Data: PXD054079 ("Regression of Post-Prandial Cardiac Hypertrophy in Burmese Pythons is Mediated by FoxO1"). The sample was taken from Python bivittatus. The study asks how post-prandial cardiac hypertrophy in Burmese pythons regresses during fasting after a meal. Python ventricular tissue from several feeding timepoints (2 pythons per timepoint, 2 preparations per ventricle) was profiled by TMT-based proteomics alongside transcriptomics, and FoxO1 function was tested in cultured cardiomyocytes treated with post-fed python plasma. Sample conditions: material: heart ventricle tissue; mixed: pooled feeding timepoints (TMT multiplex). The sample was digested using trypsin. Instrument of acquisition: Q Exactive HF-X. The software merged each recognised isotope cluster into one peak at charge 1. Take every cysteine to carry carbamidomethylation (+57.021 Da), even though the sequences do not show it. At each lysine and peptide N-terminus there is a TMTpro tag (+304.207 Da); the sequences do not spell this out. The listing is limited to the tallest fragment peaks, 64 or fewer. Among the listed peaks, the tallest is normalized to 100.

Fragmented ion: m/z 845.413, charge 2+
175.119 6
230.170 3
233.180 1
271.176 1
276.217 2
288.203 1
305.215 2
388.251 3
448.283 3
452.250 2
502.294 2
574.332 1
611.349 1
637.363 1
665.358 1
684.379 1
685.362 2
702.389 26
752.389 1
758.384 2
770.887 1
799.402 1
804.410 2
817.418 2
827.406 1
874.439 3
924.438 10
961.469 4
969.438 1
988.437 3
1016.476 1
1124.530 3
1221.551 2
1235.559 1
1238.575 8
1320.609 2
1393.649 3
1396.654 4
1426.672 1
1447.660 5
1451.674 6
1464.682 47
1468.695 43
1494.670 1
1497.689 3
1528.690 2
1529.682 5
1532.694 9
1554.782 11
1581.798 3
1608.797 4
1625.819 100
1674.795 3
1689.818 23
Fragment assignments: 175.119 = y1, 288.203 = y2, 574.332 = y5, 702.389 = y6, 817.418 = y7, 874.439 = y8, 961.469 = y9, 1124.530 = y10, 1238.575 = y11, 452.250 = b1, 988.437 = b6, 271.176 = y2-NH3, 684.379 = y6-H2O, 685.362 = y6-NH3, 799.402 = y7-H2O, 1221.551 = y11-NH3, 502.294 = b2-CH4SO, 665.358 = b3-CH4SO, 752.389 = b4-CH4SO, 924.438 = b6-CH4SO, 1497.689 = b11-H2O, 1689.818 = precursor, 305.215 = tag ion
Peptide call: M(ox)NYSGDQGQTIR
Match confidence: 0.99
Formula: C63[13C]7H113N19[15N]2O25S | Monoisotopic mass: 1688.8113 Da | Share of listed intensity explained: 29% | Bond coverage: 9 of 11 | Species: Python bivittatus | Observed mass: 1688.811 Da | Order not shown by the fragments: G8-T10